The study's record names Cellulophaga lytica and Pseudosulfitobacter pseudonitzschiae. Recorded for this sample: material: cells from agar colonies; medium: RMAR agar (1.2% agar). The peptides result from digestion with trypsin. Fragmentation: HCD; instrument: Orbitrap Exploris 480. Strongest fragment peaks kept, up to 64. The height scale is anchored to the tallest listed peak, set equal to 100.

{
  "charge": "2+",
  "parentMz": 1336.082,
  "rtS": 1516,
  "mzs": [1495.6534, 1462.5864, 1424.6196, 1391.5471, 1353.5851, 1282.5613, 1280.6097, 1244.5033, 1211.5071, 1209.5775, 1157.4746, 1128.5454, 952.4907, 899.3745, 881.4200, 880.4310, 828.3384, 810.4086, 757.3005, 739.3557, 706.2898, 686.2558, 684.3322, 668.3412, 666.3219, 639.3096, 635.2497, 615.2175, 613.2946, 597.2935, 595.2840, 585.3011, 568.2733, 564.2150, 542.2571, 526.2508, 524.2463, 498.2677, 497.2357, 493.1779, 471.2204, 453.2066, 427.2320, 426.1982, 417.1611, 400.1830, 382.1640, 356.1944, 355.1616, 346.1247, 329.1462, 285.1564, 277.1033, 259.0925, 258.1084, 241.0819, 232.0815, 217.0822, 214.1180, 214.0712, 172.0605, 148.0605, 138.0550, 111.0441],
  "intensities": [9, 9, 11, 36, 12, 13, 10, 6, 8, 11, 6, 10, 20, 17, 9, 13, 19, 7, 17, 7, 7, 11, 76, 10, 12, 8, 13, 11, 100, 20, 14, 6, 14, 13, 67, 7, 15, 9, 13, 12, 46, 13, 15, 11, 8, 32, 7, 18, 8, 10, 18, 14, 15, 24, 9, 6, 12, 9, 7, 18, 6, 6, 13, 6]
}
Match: AADAAAAAAPVAEEAPADSEDAAAASEEE
Conf.: 0.99
Mods: none; Calculated monoisotopic mass: 2670.1417 Da; Matched intensity: 62%; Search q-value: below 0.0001; Protein: Small ribosomal subunit protein bS16 (rpsP, F0RAW8); Residues: 144-172; Precursor neutral mass: 2670.149 Da
Peak annotations:
y1 148.06
int AAA 214.12
int SE 217.08
b3 258.11
y2-18 259.09
y2 277.10
int AAAA 285.16
b4 329.15
int SEE 346.12
int APAD 355.16
b5 400.18
int ASEE 417.16
b6-18 453.21
b6 471.22
y4 493.18
b7-18 524.25
int PVAEE 526.25
b7 542.26
y5 564.22
a8 585.30
b8-18 595.28
b8 613.29
y6 635.25
b9-18 666.32
b9 684.33
y7 706.29
b14 1209.58
b15 1280.61
y14 1391.55
y15 1462.59